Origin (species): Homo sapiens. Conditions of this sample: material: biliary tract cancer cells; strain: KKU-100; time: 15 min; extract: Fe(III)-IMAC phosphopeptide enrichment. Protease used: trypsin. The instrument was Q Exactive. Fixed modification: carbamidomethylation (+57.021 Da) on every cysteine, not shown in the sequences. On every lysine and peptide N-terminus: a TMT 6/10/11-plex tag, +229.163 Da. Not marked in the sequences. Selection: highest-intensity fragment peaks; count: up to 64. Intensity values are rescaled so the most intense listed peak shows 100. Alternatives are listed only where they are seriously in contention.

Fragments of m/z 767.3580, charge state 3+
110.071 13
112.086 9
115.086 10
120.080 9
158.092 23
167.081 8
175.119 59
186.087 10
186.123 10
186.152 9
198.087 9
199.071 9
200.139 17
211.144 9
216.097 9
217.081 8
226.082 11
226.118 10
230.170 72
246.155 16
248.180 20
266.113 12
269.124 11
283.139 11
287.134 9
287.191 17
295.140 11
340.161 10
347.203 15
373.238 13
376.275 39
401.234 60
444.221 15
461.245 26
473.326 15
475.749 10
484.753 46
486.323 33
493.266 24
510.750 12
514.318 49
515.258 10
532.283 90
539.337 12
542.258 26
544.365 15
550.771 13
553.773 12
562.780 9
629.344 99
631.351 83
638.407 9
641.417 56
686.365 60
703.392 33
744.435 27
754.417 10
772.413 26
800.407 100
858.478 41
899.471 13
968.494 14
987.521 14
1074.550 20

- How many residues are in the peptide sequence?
  It has 19 residues.

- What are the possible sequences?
  1) GNIDGNVS(+79.97)CSENLVANTAR (prob. 98%)

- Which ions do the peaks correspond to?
  * 175.119 = y1
* 246.155 = y2
* 347.203 = y3
* 461.245 = y4
* 532.283 = y5
* 631.351 = y6
* 744.435 = y7
* 858.478 = y8
* 987.521 = y9
* 1074.550 = y10
* 287.191 = b1
* 401.234 = b2
* 514.318 = b3
* 629.344 = b4
* 686.365 = b5
* 800.407 = b6
* 899.471 = b7
* 158.092 = y1-NH3
* 444.221 = y4-NH3
* 515.258 = y5-NH3
* 968.494 = b8-H3PO4
* 373.238 = a2
* 486.323 = a3
* 772.413 = a6
* 186.087 = internal AN
* 198.087 = internal NT-H2O
* 199.071 = internal SE-H2O
* 216.097 = internal NT
* 217.081 = internal SE
* 269.124 = internal ANT-H2O
* 287.134 = internal ANT
* 112.086 = R-NH3 immonium
* 230.170 = intact tag

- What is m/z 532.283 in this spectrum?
  That's y5 at m/z 532.283, in other words the last 5 residues (ANTAR), charge 1+.

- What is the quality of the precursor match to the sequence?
  Compared with the calculated m/z (767.3562), the error amounts to +2.4 ppm.

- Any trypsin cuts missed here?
  No.